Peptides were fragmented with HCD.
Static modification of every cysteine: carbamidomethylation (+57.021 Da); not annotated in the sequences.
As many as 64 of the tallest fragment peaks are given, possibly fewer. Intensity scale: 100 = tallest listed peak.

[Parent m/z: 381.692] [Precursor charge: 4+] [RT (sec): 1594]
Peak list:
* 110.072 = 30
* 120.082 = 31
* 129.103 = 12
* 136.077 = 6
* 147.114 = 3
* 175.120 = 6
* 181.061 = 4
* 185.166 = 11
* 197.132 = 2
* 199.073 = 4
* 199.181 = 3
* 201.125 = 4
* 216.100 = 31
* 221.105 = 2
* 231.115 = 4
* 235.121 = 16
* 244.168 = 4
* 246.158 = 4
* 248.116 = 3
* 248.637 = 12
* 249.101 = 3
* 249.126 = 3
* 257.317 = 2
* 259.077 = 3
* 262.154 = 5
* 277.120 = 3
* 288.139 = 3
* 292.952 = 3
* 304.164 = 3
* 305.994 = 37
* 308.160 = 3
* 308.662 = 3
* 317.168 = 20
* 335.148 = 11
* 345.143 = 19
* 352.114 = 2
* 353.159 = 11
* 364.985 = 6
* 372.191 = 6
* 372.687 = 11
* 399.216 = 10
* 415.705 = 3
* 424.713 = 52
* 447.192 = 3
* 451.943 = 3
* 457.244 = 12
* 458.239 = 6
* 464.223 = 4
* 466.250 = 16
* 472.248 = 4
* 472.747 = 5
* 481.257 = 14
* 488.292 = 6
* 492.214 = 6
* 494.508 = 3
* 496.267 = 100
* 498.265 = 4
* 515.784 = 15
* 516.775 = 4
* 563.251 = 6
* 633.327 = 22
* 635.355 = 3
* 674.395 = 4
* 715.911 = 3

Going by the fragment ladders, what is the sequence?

In neutral form, the 4+ precursor at m/z 381.692 has a mass of 1522.739 Da.

y series | from C-terminus | start H2O + H+ (19.018):
y1 175.120: +156.102 = R
y2 262.154: +87.034 = S
y3 399.216: +137.062 = H
y4 496.267: +97.051 = P
y5 633.327: +137.060 = H
From the final y ion to the full peptide (MH+): 890.42 = a stretch that the mass alone does not identify

We read the b series from the N-terminus, starting from a proton (1.007):
b2 216.100: +215.093 = perhaps N + T, or Q + S (order unknown)
b3 345.143: +129.043 = E
b4 492.214: +147.071 = F
b5 563.251: +71.037 = A

Joining the ladders at b 563.251 and y 633.327: 328.18 = a stretch that the mass alone does not identify

So far the sequence reads [215.093]EFA[328.18]HPHSR, with masses in place of the unread parts.

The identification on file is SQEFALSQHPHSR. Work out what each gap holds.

SQ accounts for the 215.093 gap (calc. 215.091).
LSQ accounts for the 328.18 gap (calc. 328.175).
The whole peptide comes to 1522.728 Da, against 1522.739 measured.

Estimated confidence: high
Labelled peaks: imm. H (110.07), imm. F (120.08), y1 (175.12), b2-NH3 (199.07), int. LS (201.13), b2 (216.10), int. HP (235.12), y4(2+) (248.64), int. EF-CO (249.13), y2 (262.15), int. EF (277.12), y5-H2O(2+) (308.16), y5(2+) (317.17), int. SQH-H2O (335.15), b3 (345.14), int. SQH (353.16), y6-H2O(2+) (372.19), y6-NH3(2+) (372.69), y3 (399.22), y7-H2O(2+) (415.71), y7(2+) (424.71), y8-H2O(2+) (472.25), y8-NH3(2+) (472.75), y8(2+) (481.26), b4 (492.21), y4 (496.27), y9(2+) (516.78), b5 (563.25), y5 (633.33)